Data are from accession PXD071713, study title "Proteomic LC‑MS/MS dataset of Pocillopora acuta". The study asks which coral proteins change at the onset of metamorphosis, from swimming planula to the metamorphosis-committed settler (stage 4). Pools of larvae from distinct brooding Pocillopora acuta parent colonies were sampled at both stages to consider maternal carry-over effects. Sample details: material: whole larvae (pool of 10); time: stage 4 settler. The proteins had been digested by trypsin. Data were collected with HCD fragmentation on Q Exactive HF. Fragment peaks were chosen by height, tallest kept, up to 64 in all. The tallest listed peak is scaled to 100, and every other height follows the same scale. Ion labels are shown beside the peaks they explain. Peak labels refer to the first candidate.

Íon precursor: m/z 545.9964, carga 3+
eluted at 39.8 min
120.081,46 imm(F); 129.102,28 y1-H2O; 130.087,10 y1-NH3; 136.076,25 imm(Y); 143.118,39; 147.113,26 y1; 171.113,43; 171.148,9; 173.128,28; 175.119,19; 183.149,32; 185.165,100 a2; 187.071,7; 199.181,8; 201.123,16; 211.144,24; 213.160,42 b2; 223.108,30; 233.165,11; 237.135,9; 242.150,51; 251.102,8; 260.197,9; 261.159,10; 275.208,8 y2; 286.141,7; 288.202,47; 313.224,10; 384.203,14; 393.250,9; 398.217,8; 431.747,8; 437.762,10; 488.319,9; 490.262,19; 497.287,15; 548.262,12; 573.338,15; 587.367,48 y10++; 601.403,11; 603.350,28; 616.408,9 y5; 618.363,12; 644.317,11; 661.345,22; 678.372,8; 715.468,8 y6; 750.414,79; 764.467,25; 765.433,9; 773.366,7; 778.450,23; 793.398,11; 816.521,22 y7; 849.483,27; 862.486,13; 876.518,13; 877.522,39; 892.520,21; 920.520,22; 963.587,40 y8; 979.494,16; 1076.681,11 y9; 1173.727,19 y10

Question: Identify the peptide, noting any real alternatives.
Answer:
1. IVSYPLFTVEIVKK (0.99)
Likely co-fragmented peptide: VHFLM[Oxidation]EPFC[Carbamidomethyl]VVLK, 3+, precursor 545.62. Ions: 237.135 -> b2 | 260.197 -> y2 | 384.203 -> b3 | 497.287 -> b4 | 618.363 -> y5 | 765.433 -> y6 | 773.366 -> b6 | 862.486 -> y7